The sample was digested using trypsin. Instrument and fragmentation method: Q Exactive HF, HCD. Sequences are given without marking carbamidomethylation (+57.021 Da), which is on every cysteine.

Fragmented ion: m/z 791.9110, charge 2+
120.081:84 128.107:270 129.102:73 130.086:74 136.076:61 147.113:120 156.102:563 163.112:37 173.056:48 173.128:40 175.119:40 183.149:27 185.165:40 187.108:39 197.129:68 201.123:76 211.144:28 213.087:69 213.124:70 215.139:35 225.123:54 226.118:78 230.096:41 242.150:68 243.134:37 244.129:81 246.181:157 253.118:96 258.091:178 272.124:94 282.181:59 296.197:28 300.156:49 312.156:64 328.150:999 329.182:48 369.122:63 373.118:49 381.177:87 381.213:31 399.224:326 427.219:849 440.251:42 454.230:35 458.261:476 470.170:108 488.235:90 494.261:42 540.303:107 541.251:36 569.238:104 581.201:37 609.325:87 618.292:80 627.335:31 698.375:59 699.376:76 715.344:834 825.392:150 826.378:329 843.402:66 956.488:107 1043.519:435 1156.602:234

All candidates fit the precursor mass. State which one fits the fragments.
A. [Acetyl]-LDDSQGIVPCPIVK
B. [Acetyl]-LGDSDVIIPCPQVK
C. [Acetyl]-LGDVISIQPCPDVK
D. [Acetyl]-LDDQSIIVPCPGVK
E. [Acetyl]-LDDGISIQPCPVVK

C, i.e. [Acetyl]-LGDVISIQPCPDVK. Tally of matched b and y ions: 3 for A, 5 for B, 15 for C, 3 for D and 4 for E.

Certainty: 90%
Fragment annotation: b3 328.150, b4 427.219, y6 715.344, b1 156.102, y4 458.261, y9 1043.519, y7-NH3 826.378, a4 399.224, a1 128.107, y10 1156.602, PC internal 258.091, y2 246.181, y7-H2O 825.392, y1 147.113, PCPD internal 470.170, y8 956.488, b5 540.303, PCPDV internal 569.238, GDV internal 272.124, b6-H2O 609.325, y5 618.292, QP internal 226.118, IS internal 201.123, y1-NH3 130.086, y1-H2O 129.102, b2 213.124, PD internal 213.087, IQ internal 242.150, y7 843.402, PDV internal 312.156, CPD internal 373.118, a3 300.156, SIQ internal 329.182, GD internal 173.056, y4-H2O 440.251, PC-CO internal 230.096, IS-CO internal 173.128, b6 627.335